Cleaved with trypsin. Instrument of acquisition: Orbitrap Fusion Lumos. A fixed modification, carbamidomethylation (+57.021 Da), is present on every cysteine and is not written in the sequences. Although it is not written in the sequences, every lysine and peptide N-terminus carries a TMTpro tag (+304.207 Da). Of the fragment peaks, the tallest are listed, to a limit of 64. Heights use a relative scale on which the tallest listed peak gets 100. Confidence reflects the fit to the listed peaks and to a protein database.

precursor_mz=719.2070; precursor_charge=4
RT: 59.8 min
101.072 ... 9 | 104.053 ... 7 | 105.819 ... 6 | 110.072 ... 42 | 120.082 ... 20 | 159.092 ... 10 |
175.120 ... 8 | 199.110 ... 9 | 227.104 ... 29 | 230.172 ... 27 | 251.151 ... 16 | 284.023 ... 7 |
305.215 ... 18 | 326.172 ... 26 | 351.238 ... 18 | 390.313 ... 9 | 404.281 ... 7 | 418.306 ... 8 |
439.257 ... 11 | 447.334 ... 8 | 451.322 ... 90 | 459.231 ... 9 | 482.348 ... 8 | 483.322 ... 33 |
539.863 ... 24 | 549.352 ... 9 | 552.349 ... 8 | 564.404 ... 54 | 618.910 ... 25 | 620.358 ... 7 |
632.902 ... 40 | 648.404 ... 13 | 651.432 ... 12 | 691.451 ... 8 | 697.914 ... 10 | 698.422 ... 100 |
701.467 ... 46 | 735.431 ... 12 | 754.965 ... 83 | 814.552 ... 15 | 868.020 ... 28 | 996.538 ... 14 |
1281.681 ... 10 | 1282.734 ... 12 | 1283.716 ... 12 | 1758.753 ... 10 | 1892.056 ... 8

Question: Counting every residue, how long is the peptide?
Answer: 16 residues in total.

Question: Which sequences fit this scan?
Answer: KLDLWMLPEVLIIHLK - secure

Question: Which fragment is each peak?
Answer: 451.322 (y1); 564.404 (y2); 701.467 (y3); 351.238 (y3++); 814.552 (y4); 483.322 (b3++); 539.863 (b4++); 632.902 (b5++); 698.422 (b6++); 754.965 (b7++); 868.020 (b9++); 199.110 (internal-PE-CO); 227.104 (internal-PE); 251.151 (internal-IH); 326.172 (internal-PEV); 439.257 (internal-LPEV); 104.053 (Imm-M); 110.072 (Imm-H); 159.092 (Imm-W); 305.215 (intact tag)

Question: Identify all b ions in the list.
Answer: b3, b4, b5, b6, b7 and b9.

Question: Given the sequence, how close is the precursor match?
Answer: m/z (calc) = 719.2022; error = +6.6 ppm.

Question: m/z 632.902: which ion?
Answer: m/z 632.902 is b5++: the first 5 residues (KLDLW), charge 2+.